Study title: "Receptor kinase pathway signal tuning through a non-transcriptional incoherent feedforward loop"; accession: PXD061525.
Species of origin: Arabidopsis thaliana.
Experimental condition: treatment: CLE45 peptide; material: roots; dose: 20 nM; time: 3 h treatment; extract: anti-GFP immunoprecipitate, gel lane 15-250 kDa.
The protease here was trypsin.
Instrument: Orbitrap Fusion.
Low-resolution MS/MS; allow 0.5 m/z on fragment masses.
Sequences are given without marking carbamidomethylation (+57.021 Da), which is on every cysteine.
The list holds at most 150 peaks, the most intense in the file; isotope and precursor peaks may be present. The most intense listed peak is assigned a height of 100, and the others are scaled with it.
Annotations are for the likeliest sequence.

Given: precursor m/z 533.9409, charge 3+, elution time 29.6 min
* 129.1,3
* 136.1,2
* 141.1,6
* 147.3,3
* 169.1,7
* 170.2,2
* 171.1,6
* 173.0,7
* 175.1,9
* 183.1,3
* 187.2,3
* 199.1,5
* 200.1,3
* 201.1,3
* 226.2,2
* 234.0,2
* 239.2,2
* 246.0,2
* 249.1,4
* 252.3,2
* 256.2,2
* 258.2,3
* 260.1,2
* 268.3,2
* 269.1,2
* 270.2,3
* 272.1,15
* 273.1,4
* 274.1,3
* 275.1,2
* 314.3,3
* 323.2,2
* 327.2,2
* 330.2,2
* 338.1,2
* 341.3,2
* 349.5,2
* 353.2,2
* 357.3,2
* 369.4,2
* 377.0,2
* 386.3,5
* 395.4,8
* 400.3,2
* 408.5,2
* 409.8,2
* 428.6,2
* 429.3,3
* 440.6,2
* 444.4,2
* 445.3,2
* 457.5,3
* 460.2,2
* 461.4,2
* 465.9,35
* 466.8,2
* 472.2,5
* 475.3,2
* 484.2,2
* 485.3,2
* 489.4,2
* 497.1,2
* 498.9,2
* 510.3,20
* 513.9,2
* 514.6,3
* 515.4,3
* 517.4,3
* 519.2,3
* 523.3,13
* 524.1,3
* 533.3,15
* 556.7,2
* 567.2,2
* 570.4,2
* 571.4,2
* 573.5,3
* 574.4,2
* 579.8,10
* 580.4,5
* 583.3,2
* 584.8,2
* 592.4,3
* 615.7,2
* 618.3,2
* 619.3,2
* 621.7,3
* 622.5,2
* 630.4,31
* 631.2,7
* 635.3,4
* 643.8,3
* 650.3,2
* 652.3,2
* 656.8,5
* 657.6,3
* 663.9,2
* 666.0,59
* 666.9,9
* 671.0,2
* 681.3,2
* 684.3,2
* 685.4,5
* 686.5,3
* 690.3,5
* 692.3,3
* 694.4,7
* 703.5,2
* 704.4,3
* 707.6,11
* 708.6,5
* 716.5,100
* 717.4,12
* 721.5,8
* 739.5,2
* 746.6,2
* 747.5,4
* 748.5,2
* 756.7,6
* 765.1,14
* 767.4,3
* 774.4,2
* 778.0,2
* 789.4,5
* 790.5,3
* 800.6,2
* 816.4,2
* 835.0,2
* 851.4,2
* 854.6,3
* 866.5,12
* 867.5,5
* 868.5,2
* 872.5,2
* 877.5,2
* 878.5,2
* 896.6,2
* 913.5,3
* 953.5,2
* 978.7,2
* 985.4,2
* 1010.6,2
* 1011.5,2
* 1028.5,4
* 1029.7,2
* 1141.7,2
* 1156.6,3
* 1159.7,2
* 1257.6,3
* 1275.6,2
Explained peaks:
* 175.1 = y1+ +R
* 465.9 = y7++
* 523.3 = y8++ +D
* 579.8 = y9++ +L
* 630.4 = y10++ +T
* 666.0 = y11++ +A
* 716.5 = y12++ +T
* 765.1 = y13++ +P
* 510.3 = y13+++
* 169.1 = b2+ +AP
* 270.2 = b3+ +T
* 341.3 = b4+ +A
* 1156.6 = b11+
* 707.6 = y12-H2O++
* 141.1 = a2+
Likeliest peptide: APTATLDNNEELRR (99%)
Elemental formula: C65H110N22O25; Precursor error: -0.2 ppm; Cleavages seen: 9 of 13; Observed mass: 1598.801 Da; Stretches of unproven order: N8-E11, L12-R13